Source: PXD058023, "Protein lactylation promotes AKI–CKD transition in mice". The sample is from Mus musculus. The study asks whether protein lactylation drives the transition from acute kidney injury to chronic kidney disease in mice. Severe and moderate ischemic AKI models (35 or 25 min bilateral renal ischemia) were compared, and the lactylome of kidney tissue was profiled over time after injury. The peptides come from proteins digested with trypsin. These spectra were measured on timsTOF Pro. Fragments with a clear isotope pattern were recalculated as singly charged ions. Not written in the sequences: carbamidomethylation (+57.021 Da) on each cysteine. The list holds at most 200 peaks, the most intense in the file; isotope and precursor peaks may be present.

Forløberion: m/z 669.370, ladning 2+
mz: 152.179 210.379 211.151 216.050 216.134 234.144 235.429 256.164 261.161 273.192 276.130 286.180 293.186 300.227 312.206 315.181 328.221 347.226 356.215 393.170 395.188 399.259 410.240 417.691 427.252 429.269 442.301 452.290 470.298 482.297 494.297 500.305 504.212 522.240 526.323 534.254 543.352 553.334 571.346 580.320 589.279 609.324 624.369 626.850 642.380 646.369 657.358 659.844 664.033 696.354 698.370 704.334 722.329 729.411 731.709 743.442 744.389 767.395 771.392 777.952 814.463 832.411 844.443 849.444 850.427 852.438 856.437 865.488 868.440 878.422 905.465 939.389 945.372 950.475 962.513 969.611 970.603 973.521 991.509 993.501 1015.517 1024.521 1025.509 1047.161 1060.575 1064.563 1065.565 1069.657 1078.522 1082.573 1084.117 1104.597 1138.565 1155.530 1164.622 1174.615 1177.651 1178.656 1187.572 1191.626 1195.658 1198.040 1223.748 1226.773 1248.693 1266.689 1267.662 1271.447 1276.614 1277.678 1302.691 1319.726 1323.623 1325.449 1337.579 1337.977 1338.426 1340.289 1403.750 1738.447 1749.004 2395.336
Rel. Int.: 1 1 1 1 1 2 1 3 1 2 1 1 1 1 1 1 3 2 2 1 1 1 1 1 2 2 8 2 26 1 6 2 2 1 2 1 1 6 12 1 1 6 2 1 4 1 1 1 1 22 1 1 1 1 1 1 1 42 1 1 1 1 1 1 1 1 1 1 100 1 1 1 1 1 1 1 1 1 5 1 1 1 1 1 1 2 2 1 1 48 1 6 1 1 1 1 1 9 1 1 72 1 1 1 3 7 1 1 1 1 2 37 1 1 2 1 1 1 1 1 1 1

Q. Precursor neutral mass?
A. 1336.725 Da = 2 × (m/z − 1.00728).

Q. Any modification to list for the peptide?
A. Yes: hydroxyisobutyrylation on K4.

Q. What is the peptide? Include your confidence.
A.
  AALK(hib)TASDFISK	probable

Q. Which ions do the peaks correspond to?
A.
- 868.440: y8
- 1195.658: y10
- 1082.573: y9
- 767.395: y7
- 470.298: b4
- 696.354: y6
- 571.346: b5
- 442.301: a4
- 1266.689: y11
- 1104.597: b10
- 553.334: b5-H2O
- 609.324: y5
- 494.297: y4
- 991.509: b9
- 642.380: b6
- 328.221: int LK(hib)
- 256.164: b3
- 1248.693: y11-H2O
- 1065.565: y9-H2O iso1
- 1064.563: y9-H2O
- 234.144: y2
- 624.369: b6-H2O
- 500.305: int ALK(hib)T
- 452.290: b4-H2O
- 429.269: int LK(hib)T
- 347.226: y3
- 729.411: b7
- 543.352: a5
- 844.443: b8
- 850.427: y8-H2O
- 1177.651: y10-H2O
- 300.227: int LK(hib)-CO
- 399.259: int ALK(hib)
- 261.161: int FI
- 1174.615: b11-NH3
- 1191.626: b11
- 216.134: y2-H2O

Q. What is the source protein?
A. Gelsolin (Gsn, P13020), residues 355 to 366 (other genes whose proteins hold it: 1).

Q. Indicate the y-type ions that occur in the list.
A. y2, y3, y4, y5, y6, y7, y8, y9, y10 and y11.